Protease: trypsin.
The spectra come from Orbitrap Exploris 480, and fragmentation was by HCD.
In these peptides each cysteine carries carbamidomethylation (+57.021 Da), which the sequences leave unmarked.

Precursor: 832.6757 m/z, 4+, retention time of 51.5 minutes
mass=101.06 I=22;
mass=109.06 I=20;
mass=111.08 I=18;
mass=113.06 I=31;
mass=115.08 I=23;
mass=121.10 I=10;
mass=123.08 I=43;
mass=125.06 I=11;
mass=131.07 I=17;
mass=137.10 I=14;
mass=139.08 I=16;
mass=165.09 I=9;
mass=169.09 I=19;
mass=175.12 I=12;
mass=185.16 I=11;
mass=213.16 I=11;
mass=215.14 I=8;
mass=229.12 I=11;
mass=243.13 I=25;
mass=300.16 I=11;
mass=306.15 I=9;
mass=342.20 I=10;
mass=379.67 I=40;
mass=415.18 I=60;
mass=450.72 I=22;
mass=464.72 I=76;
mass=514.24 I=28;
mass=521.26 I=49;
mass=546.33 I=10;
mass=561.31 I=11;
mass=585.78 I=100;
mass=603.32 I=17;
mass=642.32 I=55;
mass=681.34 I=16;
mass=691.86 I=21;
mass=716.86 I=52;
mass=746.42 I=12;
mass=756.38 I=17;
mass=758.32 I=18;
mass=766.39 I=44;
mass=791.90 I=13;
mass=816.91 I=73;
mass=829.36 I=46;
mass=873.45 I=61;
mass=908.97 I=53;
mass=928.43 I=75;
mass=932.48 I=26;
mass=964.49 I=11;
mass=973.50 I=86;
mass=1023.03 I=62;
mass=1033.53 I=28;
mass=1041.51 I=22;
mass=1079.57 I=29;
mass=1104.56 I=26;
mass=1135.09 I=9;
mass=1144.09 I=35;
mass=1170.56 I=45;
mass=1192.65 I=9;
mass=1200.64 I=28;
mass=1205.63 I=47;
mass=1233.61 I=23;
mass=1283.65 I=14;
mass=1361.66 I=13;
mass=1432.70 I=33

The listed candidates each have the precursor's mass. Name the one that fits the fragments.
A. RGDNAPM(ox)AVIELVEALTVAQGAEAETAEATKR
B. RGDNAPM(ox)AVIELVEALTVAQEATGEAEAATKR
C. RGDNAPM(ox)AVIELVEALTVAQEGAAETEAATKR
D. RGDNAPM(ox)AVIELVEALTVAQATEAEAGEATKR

Which one? B, RGDNAPM(ox)AVIELVEALTVAQEATGEAEAATKR. Matched b and y ion counts: 32 for A, 37 for B, 34 for C and 33 for D.

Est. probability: 0.99
Assigned peaks:
175.12	y1 +R
546.33	y5
746.42	y7 +AE
932.48	y9 +GE
1033.53	y10 +T
1104.56	y11 +A
1233.61	y12 +E
1361.66	y13 +Q
681.34	y13(2+)
1432.70	y14 +A
716.86	y14(2+)
766.39	y15(2+) +V
816.91	y16(2+) +T
873.45	y17(2+) +L
908.97	y18(2+) +A
973.50	y19(2+) +E
1023.03	y20(2+) +V
1079.57	y21(2+) +L
1144.09	y22(2+) +E
1200.64	y23(2+) +I
514.24	b5
306.15	b6(2+) +P
758.32	b7 +M(ox)
379.67	b7(2+)
829.36	b8 +A
415.18	b8(2+)
928.43	b9 +V
464.72	b9(2+)
1041.51	b10 +I
521.26	b10(2+)
1170.56	b11 +E
585.78	b11(2+)
1283.65	b12 +L
642.32	b12(2+)
691.86	b13(2+) +V
756.38	b14(2+) +E
791.90	b15(2+) +A
964.49	y19-18(2+)
1135.09	y22-18(2+)
185.16	int. VI-28
213.16	int. VI
215.14	int. LT
229.12	int. VE
243.13	int. IE
300.16	int. VEA
342.20	int. VIE